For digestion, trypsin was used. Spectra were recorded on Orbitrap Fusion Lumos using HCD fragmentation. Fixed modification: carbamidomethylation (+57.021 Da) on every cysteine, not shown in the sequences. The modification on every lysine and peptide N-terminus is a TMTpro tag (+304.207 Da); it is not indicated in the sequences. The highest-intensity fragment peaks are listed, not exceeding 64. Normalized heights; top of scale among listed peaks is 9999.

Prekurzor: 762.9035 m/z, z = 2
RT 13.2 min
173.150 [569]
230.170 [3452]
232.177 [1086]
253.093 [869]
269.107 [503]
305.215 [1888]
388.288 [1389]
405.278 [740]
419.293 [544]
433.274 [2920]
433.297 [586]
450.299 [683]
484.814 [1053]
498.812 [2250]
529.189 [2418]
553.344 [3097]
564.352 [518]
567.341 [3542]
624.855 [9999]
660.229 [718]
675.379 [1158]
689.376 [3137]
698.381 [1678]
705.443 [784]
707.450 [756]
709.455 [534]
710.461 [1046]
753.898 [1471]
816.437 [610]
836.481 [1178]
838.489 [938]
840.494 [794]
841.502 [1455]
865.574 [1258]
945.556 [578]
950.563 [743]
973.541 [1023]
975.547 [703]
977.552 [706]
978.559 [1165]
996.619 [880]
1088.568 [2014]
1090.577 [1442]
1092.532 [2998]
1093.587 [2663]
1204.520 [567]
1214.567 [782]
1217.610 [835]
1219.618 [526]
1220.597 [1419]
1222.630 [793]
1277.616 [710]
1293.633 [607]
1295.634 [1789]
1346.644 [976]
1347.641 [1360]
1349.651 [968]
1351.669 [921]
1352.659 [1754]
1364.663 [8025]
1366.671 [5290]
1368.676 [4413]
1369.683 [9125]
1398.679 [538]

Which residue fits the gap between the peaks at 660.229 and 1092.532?
Gap: 432.303 | Match: lysine (K) with a TMTpro tag | Residue mass: 432.302

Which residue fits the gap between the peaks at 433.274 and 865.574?
That is a gap of 432.300, so it matches lysine (K) with a TMTpro tag (residue mass 432.302).

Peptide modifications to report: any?
No modifications to list.

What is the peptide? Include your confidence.
* QKMHDEE (confidence 98%)

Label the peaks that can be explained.
mz,ion
529.189,y(4)+
660.229,y(5)+ +M
1092.532,y(6)+ +K
433.274,b(1)+ +Q
865.574,b(2)+ +K
996.619,b(3)+ +M
567.341,b(4)++ +H
624.855,b(5)++ +D
689.376,b(6)++ +E
405.278,a(1)+
753.898,p-H2O++
816.437,int KMHD
305.215,intact tag

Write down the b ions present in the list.
b1, b2, b3, b4, b5 and b6.

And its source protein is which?
Uncharacterized protein (Q61931), residues 11 to 17.

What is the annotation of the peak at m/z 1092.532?
For m/z 1092.532, the assignment is y(6)+: the last 6 residues (KMHDEE), charge 1+.

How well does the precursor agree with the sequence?
The error is +1.7 ppm, given a calculated m/z of 762.9022.